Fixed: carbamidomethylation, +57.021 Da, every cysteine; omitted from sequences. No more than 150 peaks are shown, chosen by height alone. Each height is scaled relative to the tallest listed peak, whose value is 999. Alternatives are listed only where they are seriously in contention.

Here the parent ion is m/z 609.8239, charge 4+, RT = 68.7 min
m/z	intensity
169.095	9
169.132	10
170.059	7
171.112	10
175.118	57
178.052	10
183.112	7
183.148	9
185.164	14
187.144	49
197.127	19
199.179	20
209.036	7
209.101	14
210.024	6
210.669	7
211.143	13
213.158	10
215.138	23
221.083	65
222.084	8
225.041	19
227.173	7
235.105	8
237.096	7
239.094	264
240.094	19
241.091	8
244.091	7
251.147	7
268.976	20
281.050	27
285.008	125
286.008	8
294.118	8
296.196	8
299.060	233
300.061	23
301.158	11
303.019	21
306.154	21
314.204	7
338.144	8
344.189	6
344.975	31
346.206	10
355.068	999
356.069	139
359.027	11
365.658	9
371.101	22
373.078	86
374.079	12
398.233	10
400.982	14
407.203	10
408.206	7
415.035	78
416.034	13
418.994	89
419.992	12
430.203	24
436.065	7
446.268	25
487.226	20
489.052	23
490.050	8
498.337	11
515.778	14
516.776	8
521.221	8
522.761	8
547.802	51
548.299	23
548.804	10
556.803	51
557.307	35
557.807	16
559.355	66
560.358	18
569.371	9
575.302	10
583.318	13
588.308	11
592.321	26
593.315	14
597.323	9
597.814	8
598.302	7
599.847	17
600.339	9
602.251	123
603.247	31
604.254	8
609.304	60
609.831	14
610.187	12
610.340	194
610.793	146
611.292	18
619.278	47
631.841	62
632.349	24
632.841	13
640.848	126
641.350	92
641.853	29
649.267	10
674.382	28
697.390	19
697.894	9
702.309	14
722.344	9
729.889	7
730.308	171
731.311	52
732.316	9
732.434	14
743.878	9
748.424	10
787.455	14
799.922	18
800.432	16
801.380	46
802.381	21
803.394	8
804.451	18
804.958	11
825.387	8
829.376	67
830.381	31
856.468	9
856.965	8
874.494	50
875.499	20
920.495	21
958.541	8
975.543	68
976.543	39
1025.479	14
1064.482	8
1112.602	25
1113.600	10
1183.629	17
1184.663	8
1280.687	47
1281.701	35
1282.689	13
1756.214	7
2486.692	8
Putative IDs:
  RGSEGDQVLTIPAHTSLDLGTLR - 0.99
Chemical formula: C103H174N32O36; Calculated monoisotopic mass: 2435.2769 Da; Precursor mass error: -4.2 ppm; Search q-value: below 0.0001; Neutral mass: 2435.266 Da
Peak labels:
175.118  y1
296.196  internal-VLT-H2O
301.158  b3
306.154  internal-PAH
314.204  internal-VLT
365.658  b7²⁺
407.203  internal-PAHT
430.203  b4
446.268  y4
487.226  b5
547.802  y10-H2O²⁺
548.299  y10-H2O²⁺ 13C
548.804  y10-H2O²⁺ 13C2
556.803  y10²⁺
557.307  y10²⁺ 13C
557.807  y10²⁺ 13C2
559.355  y5
560.358  y5 13C
583.318  y11-H2O²⁺
588.308  b17³⁺
592.321  y11²⁺
602.251  b6
631.841  y12-H2O²⁺
632.349  y12-H2O²⁺ 13C
640.848  y12²⁺
641.350  y12²⁺ 13C
641.853  y12²⁺ 13C2
674.382  y6
697.390  y13²⁺
697.894  y13²⁺ 13C
702.309  a7
730.308  b7
731.311  b7 13C
732.316  b7 13C2
787.455  y7
801.380  a8
802.381  a8 13C
804.451  y15²⁺
804.958  y15²⁺ 13C
829.376  b8
830.381  b8 13C
874.494  y8
875.499  y8 13C
975.543  y9
976.543  y9 13C
1112.602  y10
1113.600  y10 13C
1183.629  y11
1280.687  y12

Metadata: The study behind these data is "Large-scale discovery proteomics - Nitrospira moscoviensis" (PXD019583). Source organism: Nitrospira moscoviensis. Enzymatic digestion was performed using trypsin. For these measurements the instrument was Q Exactive.